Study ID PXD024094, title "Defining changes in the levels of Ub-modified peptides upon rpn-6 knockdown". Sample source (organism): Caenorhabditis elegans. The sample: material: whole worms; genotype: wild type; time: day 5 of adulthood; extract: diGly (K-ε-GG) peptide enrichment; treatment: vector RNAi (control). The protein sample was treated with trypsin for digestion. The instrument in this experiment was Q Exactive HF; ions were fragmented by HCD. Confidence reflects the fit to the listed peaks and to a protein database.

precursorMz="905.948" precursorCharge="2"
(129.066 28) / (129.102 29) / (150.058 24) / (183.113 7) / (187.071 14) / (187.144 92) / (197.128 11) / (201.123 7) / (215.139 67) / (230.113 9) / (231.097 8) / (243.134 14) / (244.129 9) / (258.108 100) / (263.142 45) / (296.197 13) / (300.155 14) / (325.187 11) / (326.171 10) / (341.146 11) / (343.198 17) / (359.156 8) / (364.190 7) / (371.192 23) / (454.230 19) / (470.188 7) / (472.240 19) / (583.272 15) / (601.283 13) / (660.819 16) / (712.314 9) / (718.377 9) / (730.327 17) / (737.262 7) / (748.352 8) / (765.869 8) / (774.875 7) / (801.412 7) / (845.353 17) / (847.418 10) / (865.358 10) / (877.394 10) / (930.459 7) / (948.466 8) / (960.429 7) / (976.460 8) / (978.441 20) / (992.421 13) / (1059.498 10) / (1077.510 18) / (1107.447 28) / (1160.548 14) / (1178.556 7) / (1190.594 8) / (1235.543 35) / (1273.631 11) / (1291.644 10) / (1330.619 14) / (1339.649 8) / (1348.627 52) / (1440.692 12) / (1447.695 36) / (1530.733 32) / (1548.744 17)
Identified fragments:
- b2, 129.07
- y1, 150.06
- int(VT-H2O), 183.11
- int(GE), 187.07
- int(LT-CO), 187.14
- int(LT-H2O), 197.13
- int(VT), 201.12
- int(LT), 215.14
- a3, 230.11
- int(TE), 231.10
- int(EL), 243.13
- int(DK), 244.13
- b3, 258.11
- y2, 263.14
- int(GEL), 300.16
- a4, 343.20
- y3, 364.19
- b4, 371.19
- b5-H2O, 454.23
- b5, 472.24
- b6-H2O, 583.27
- b6, 601.28
- b7-H2O, 712.31
- b7, 730.33
- b14-H2O^2, 765.87
- b14^2, 774.88
- b8, 845.35
- b9, 992.42
- b10, 1107.45
- b11, 1235.54
- b12-H2O, 1330.62
- y11, 1339.65
- b12, 1348.63
- y12, 1440.69
- b13, 1447.70
- b14-H2O, 1530.73
- b14, 1548.74
Interpretation: AGELTEEDFDKIVTIM
Confidence: 90%
Next best: none in contention
Monoisotopic mass: 1809.8706 Da | Matched intensity: 74% | Organism: Caenorhabditis elegans | Observed mass: 1809.881 Da